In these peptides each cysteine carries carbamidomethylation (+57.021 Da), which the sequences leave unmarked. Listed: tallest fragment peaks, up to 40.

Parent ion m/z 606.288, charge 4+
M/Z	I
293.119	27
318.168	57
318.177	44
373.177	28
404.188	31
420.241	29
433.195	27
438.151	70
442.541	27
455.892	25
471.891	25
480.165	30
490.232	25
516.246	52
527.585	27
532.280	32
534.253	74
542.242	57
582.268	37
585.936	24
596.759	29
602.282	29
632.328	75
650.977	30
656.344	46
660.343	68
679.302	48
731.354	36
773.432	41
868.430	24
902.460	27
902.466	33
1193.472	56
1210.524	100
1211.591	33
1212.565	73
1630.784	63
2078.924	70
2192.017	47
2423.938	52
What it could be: not identified
Neutral mass: 2421.123 Da

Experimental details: The biological material was derived from Brucella abortus. The digesting enzyme was trypsin. Instrument = timsTOF Pro.